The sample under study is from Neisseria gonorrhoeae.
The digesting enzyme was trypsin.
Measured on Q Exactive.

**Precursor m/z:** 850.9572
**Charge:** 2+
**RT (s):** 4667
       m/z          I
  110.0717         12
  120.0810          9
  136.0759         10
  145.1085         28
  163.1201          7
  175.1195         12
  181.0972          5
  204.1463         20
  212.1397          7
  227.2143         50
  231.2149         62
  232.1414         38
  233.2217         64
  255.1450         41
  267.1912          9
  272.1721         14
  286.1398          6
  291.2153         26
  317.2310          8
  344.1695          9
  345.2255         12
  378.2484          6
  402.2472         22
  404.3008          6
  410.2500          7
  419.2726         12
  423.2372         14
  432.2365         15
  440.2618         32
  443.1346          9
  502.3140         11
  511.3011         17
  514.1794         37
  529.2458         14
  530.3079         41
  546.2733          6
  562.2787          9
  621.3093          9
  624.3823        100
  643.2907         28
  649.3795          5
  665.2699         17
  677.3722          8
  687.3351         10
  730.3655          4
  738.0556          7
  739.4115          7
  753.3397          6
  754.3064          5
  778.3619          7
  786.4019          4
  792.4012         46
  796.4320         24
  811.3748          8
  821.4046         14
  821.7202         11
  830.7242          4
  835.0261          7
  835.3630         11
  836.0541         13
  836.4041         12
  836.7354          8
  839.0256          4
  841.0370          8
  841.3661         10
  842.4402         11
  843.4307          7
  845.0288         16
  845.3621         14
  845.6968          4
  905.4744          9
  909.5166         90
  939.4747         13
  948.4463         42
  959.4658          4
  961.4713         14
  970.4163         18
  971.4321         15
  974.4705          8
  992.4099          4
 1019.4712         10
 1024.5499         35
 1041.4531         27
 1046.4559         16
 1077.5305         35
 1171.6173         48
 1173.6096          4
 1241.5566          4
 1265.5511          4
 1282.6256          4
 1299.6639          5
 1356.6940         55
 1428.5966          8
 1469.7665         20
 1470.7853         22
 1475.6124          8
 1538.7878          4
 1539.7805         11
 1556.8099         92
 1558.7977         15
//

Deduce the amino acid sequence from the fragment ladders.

The precursor's neutral mass is 1699.900 Da, given m/z 850.9572 and charge 2+.

Start at 19.018 (water plus a proton) and follow the y series from the C-terminus:
y1 175.1195: +156.1017 = R
y2 272.1721: +97.0526 = P
y4 440.2618: +168.0897 = a gap that fits A + P (order open)
y5 511.3011: +71.0393 = A
y6 624.3823: +113.0812 = L/I
y7 739.4115: +115.0292 = D
y8 796.4320: +57.0205 = G
y9 909.5166: +113.0846 = L/I
y10 1024.5499: +115.0333 = perhaps D
y11 1171.6173: +147.0674 = F
y12 1299.6639: +128.0466 = Q
y13 1356.6940: +57.0301 = G
y14 1469.7665: +113.0725 = L/I
From the end of the y ladder to the whole peptide (MH+): 231.14 = S with the terminal +144.10

From the N-terminus, the b series, with one proton (1.007) as its origin:
b1 232.1414: +231.1341 = S with the terminal +144.10
b2 345.2255: +113.0841 = L/I
b3 402.2472: +57.0217 = G
b4 530.3079: +128.0607 = Q
b5 677.3722: +147.0643 = F
b6 792.4012: +115.0290 = perhaps D
b? 1077.5305: +285.1293 = a gap that fits E + R, or V + W (order open)

Partial sequence: (+144.10)-SLGQF[115.0290]LGDLA[168.0897]PR. Each L may be isoleucine.

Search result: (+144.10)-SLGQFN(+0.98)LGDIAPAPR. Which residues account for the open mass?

Gap 115.0290 -> N(+0.98) (115.027)
Gap 168.0897 -> PA (168.090)
The peptide's calculated mass is 1699.902 Da.

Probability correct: 99%
Marked peaks: 624.38: y6, 909.52: y9, 1356.69: y13, 1171.62: y11, 792.40: b6, 255.15: y2-17, 530.31: b4, 232.14: b1, 1077.53: b9, 1024.55: y10, 440.26: y4, 145.11: whole tag, 796.43: y8, 402.25: b3, 204.15: a1, 1469.77: y14, 511.30: y5, 272.17: y2, 423.24: y4-17, 175.12: y1, 345.23: b2, 502.31: a4, 842.44: precursor-17^2, 120.08: Imm-F, 677.37: b5, 317.23: a2, 739.41: y7, 286.14: internal N(+0.98)LG, 649.38: a5, 1299.66: y12